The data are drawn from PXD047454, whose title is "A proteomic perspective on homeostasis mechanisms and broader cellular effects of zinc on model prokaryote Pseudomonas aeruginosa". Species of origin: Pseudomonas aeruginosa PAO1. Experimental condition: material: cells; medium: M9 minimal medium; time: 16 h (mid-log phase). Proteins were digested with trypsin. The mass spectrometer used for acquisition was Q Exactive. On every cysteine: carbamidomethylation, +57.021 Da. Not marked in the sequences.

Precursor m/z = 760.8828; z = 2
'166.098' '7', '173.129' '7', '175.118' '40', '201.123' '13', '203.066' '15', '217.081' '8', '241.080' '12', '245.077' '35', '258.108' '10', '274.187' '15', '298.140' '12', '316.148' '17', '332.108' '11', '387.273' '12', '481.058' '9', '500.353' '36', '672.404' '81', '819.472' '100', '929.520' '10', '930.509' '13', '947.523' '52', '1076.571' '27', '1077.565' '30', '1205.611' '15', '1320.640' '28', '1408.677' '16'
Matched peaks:
175.118	y1 +R
274.187	y2 +V
387.273	y3 +I
500.353	y4 +I
672.404	y6 +GD
819.472	y7 +F
947.523	y8 +Q
1076.571	y9 +E
1205.611	y10 +E
1320.640	y11 +D
201.123	b2 +LS
316.148	b3 +D
929.520	y8-H2O
930.509	y8-NH3
298.140	b3-H2O
173.129	a2
203.066	SD internal
217.081	DE-CO internal
245.077	DE internal
258.108	EQ internal
332.108	SDE internal
1077.565	y9 M+1
Candidate: LSDEEQFGDIIVR [99%]
Modifications: none | Molecular formula: C66H105N17O24 | Calculated monoisotopic mass: 1519.7518 Da | Precursor mass error: -0.5 ppm | Cleavages seen: 10 of 12 | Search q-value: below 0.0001 | From protein: Efflux pump membrane transporter (PA3522, Q9HY87) | Residues: 242-254